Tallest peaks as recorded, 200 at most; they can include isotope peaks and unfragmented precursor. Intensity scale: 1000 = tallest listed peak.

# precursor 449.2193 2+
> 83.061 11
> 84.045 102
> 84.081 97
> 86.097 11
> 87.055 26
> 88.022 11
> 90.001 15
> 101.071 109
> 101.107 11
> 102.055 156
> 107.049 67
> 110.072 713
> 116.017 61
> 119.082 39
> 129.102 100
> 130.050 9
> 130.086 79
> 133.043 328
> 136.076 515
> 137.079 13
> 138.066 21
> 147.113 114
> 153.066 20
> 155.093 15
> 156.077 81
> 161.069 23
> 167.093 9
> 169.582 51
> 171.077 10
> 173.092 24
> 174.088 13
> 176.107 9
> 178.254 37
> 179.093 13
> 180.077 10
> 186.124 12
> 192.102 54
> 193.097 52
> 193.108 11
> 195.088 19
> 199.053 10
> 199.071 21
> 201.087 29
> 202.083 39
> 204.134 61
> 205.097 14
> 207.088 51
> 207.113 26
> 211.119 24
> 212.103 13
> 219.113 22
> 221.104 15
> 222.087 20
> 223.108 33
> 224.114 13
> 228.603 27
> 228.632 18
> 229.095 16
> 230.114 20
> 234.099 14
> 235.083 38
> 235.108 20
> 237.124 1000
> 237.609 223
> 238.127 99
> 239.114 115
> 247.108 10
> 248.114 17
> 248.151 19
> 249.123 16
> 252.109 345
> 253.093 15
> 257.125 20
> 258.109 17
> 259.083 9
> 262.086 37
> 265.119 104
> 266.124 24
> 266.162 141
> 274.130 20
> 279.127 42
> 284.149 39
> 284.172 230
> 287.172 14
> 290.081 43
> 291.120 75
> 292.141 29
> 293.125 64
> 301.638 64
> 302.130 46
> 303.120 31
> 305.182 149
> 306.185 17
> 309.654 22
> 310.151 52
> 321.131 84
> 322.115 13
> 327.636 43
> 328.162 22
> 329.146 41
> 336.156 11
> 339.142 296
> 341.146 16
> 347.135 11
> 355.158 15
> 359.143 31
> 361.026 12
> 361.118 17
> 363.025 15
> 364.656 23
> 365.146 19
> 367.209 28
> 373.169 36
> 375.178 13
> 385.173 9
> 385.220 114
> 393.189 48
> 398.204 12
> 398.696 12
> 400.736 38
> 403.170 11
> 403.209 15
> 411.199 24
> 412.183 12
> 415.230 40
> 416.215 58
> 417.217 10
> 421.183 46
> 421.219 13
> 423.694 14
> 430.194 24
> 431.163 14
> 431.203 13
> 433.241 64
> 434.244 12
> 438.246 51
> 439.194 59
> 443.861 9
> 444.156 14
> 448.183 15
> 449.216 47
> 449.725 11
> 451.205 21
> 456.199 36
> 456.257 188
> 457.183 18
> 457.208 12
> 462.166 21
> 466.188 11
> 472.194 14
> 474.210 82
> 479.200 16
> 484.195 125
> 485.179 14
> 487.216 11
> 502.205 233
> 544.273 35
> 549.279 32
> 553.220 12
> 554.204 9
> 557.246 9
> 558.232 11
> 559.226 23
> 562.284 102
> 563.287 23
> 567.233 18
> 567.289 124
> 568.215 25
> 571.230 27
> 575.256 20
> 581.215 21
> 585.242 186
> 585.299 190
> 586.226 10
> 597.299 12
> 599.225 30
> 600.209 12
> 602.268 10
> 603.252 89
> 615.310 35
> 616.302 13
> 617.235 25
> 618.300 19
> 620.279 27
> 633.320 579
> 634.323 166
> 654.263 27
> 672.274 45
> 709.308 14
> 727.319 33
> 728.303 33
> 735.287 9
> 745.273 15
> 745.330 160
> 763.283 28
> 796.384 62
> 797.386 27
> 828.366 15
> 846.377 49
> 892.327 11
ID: TYAEQTGK (prob. 99%)
Modifications: none; Monoisotopic mass: 896.4240 Da; Precursor mass error: +0.1 ppm; Explained intensity: 35%; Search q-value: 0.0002; Neutral mass: 896.424 Da
Peaks accounted for:
  237.124 a2
  633.320 y6
  136.076 Y immonium
  634.323 y6 M+1
  102.055 E immonium
  305.182 y3
  147.113 y1
  101.071 Q immonium
  265.119 b2
  562.284 y5
  84.045 E-H2O immonium
  129.102 y1-H2O
  238.127 a2 M+1
  84.081 K-NH3 immonium
  130.086 y1-NH3
  433.241 y4
  796.384 y7
  204.134 y2
  416.215 y4-NH3
  329.146 int AEQ
  415.230 y4-H2O
  544.273 y5-H2O
  615.310 y6-H2O
  797.386 y7 M+1
  266.124 b2 M+1
  430.194 int AEQT
  563.287 y5 M+1
  306.185 y3 M+1
  287.172 y3-H2O
  137.079 Y immonium M+1
  434.244 y4 M+1
  398.696 y7++
  186.124 y2-H2O
  336.156 b3
  101.107 K immonium
  417.217 y4-NH3 M+1
  247.108 b2-H2O

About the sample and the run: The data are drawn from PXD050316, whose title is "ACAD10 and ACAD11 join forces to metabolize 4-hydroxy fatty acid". Organism of origin: Homo sapiens. Recorded for this sample: material: cell lysate affinity pull-down; extract: anti-HA pull-down. Protein cleavage by trypsin. MS/MS on Orbitrap Fusion Lumos, fragmentation by HCD.